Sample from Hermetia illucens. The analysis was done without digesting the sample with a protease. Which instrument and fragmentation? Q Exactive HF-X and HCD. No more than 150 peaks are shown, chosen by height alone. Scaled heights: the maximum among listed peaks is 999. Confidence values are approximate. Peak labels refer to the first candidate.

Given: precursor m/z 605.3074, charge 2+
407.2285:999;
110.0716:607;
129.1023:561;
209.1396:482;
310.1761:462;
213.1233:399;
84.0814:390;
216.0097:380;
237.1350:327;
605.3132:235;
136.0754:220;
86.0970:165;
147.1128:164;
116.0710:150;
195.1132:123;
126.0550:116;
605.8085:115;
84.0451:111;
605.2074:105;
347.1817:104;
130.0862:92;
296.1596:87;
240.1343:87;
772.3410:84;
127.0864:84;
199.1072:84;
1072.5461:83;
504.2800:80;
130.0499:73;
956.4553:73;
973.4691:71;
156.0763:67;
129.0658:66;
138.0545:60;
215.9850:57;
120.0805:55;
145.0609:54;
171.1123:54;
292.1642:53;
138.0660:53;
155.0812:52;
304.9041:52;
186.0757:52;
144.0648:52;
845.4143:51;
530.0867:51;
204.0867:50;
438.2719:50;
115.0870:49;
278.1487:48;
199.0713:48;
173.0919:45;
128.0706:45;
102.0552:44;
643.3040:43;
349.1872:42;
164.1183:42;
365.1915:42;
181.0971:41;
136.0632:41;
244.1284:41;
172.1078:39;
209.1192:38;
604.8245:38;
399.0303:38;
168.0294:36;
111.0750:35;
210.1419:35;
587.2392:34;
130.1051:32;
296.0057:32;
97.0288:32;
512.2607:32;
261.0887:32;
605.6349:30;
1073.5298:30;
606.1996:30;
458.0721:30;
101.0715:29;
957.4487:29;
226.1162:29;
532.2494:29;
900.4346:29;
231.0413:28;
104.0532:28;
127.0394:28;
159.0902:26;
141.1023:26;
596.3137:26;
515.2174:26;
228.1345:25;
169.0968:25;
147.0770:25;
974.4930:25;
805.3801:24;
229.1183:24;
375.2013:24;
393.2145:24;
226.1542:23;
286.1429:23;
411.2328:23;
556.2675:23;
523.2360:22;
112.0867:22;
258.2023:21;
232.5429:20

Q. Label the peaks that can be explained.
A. y1 at 147.1128 | y2 at 310.1761 | y3 at 438.2719 | y6 at 845.4143 | y7 at 973.4691 | y8 at 1072.5461 | b2 at 237.1350 | b3 at 365.1915 | b4 at 512.2607 | b5 at 643.3040 | b6 at 772.3410 | b7 at 900.4346 | b8 2+ at 532.2494 | y1-H2O at 129.1023 | y1-NH3 at 130.0862 | y2-H2O at 292.1642 | y7-NH3 at 956.4553 | b3-H2O at 347.1817 | a2 at 209.1396 | int(VQF) at 375.2013 | imm E-H2O at 84.0451 | imm K-NH3 at 84.0814 | imm Q at 101.0715 | imm E at 102.0552 | imm M at 104.0532 | imm H at 110.0716 | imm F at 120.0805 | imm Y at 136.0754 | imm H M+1 at 111.0750 | y1-H2O M+1 at 130.1051 | a2 M+1 at 210.1419

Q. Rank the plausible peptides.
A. HVQFMEKYK, 99%

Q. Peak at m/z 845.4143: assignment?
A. The peak at m/z 845.4143 belongs to y6, i.e. the last 6 residues (FMEKYK), charge 1+.

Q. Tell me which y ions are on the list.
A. y1, y2, y3, y6, y7 and y8.

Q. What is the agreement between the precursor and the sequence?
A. We calculate m/z 605.3079, so the error is -0.8 ppm.